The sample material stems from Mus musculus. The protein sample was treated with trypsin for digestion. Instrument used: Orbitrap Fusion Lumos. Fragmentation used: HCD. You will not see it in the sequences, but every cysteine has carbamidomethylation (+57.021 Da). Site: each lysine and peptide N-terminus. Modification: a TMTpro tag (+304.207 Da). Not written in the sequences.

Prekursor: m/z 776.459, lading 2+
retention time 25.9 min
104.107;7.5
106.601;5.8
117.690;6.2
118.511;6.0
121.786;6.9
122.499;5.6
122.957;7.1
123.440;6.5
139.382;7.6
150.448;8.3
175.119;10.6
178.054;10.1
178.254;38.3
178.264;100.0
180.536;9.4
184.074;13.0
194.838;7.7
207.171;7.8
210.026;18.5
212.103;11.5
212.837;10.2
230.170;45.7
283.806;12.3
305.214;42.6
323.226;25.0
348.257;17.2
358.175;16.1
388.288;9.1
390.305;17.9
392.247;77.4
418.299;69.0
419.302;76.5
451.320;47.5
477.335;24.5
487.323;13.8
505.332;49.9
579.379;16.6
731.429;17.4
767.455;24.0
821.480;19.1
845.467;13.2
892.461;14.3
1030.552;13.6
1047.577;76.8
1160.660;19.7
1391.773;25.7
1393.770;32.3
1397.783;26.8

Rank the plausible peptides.
SLPENQQK
Confidence in the match: 0.90

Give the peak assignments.
y1 +K 451.320, y2 +Q 579.379, y4 +NQ 821.480, y6 +PE 1047.577, y7 +L 1160.660, b1 +S 392.247, b2 +L 505.332, b4 +PE 731.429, b5 +N 845.467, y6-NH3 1030.552, b2-H2O 487.323, a2 477.335, precursor-H2O^2+ 767.455, tag ion 305.214

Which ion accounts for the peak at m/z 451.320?
The peak at m/z 451.320 is y1: the last residue (K), charge 1+.

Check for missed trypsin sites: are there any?
No, none.

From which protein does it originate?
Carnosine N-methyltransferase (Carnmt1, Q80UY1), residues 84 to 91.